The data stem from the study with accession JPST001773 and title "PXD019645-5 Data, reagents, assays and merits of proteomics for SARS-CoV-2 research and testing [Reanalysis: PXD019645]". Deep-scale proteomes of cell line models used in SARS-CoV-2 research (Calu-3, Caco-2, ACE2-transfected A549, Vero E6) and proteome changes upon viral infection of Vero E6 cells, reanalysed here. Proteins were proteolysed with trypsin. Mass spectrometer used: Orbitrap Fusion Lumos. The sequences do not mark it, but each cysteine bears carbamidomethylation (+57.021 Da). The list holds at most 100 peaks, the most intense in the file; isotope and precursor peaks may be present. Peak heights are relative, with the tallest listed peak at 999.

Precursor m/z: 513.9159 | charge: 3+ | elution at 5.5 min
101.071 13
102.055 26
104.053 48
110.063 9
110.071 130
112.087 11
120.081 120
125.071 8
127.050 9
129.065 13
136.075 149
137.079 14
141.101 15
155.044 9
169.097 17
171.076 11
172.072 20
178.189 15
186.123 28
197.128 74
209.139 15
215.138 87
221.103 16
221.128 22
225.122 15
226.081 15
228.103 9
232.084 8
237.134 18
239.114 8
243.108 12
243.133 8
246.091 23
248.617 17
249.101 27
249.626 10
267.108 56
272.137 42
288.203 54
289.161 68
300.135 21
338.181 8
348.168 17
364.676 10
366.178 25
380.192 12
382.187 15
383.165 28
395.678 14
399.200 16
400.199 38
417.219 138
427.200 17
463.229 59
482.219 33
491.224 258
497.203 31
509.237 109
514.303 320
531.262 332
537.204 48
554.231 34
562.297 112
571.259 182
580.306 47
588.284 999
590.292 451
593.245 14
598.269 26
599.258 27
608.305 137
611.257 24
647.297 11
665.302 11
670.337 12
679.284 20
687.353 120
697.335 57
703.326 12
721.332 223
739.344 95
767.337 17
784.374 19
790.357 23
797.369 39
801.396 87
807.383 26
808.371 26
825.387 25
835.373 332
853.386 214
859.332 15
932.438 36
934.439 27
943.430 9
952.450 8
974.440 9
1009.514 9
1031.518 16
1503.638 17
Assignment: EIEHVMNVGNQNR
Certainty: 99%
Modified residues: none
Measured neutral mass: 1538.726 Da
Residues the ladder does not order: E1-I2, E3-H4, N12-R13
Matched peaks: 588.28 = y(5) | 590.29 = b(5)-H2O | 531.26 = y(4) | 835.37 = b(7)-H2O | 491.22 = b(4)-H2O | 721.33 = b(6)-H2O | 853.39 = b(7) | 571.26 = y(5)-NH3 | 417.22 = y(3) | 608.31 = b(5) | 110.07 = imm. H | 687.35 = y(6) | 509.24 = b(4) | 739.34 = b(6) | 215.14 = a(2) | 801.40 = y(7) | 289.16 = y(2) | 697.34 = y(12)-NH3++ | 267.11 = internal EH | 104.05 = imm. M | 580.31 = a(5) | 272.14 = y(2)-NH3 | 400.20 = y(3)-NH3 | 932.44 = y(8) | 482.22 = internal HVMN | 249.10 = internal EH-H2O | 934.44 = b(8)-H2O | 102.06 = a(1) | 825.39 = a(7) | 366.18 = internal EHV | 246.09 = internal MN | 172.07 = internal GN | 784.37 = y(7)-NH3 | 237.13 = internal HV | 348.17 = internal EHV-H2O | 427.20 = b(7)++ | 399.20 = internal VGNQ | 1031.52 = y(9) | 209.14 = internal HV-CO | 225.12 = b(2)-H2O | 101.07 = imm. Q | 380.19 = internal IEH | 243.11 = internal NQ | 112.09 = imm. R-NH3 | 952.45 = b(8) | 243.13 = b(2) | 239.11 = internal EH-CO